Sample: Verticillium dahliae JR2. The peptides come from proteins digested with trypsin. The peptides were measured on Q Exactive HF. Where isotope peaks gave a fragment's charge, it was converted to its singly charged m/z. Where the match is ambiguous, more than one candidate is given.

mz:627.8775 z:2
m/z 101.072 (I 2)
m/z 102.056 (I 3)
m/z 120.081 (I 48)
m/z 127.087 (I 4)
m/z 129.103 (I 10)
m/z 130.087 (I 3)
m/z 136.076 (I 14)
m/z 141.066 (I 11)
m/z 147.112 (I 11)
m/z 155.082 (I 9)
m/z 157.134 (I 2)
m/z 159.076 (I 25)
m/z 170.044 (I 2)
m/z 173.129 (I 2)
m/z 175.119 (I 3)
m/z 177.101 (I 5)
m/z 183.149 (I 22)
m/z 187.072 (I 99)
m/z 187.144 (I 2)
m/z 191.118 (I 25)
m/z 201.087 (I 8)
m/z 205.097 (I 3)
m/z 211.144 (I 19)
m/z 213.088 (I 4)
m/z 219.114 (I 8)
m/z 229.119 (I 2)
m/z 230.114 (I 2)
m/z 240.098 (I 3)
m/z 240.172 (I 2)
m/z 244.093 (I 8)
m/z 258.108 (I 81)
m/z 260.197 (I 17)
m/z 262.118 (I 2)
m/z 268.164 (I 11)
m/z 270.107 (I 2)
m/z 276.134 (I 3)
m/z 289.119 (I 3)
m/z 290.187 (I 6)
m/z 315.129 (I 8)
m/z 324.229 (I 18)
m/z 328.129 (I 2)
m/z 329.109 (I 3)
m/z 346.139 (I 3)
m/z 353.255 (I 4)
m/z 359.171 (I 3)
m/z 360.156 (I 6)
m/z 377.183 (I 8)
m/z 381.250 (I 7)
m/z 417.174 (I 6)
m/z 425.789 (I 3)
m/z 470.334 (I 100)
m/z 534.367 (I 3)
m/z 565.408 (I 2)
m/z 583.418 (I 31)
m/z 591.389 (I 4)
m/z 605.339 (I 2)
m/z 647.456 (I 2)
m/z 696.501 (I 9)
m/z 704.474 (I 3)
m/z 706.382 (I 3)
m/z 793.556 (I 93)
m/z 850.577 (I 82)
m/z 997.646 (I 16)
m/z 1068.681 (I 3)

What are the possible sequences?
GEAFGPILPILK
Assignment confidence: 99%

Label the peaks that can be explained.
102.056 [E immonium], 120.081 [F immonium], 127.087 [int(GP-CO)], 129.103 [y1-H2O], 130.087 [y1-NH3], 147.112 [y1], 155.082 [int(GP)], 159.076 [a2], 177.101 [int(FG-CO)], 183.149 [int(PI-CO)], 187.072 [b2], 191.118 [int(AF-CO)], 201.087 [int(EA)], 205.097 [int(FG)], 211.144 [int(PI)], 219.114 [int(AF)], 230.114 [a3], 240.098 [b3-H2O], 258.108 [b3], 260.197 [y2], 268.164 [int(GPI)], 276.134 [int(AFG)], 324.229 [int(PIL)], 381.250 [int(GPIL)], 425.789 [y8++], 470.334 [y4], 534.367 [int(PILPI)], 583.418 [y5], 696.501 [y6], 793.556 [y7], 850.577 [y8], 997.646 [y9], 1068.681 [y10]